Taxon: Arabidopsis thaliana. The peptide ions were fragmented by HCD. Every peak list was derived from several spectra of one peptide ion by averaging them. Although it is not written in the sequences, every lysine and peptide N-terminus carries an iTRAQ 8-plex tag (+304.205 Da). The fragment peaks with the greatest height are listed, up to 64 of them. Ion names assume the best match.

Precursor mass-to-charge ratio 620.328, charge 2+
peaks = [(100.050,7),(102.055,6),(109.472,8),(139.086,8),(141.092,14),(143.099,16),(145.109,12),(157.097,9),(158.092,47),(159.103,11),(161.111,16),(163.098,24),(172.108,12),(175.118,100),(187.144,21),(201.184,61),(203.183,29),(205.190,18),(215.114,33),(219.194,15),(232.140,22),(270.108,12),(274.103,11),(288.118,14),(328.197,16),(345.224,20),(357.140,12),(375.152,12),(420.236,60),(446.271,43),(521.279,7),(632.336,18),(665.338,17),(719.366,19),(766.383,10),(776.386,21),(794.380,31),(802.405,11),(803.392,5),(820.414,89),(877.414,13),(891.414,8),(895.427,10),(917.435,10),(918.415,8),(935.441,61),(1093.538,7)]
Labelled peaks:
y1 175.118
y2 232.140
y3 345.224
y4 446.271
y6 632.336
y7 719.366
y8 820.414
b1 420.236
b4 665.338
b5 794.380
b6 895.427
y1-NH3 158.092
y2-NH3 215.114
y3-NH3 328.197
y8-H2O 802.405
y8-NH3 803.392
b6-H2O 877.414
a5 766.383
int GET-H2O 270.108
int SGE 274.103
int GET 288.118
int TSGE 375.152
Imm-E 102.055
Top hit: DTSGETLGR
Estimated probability: 99%
Explained intensity: 60% | Backbone bonds with an ion: 8 of 8 | Source protein: Heat shock protein 90-2 (HSP90-2, P55737) | Taxon: Arabidopsis thaliana | Residues whose order the peaks leave open: none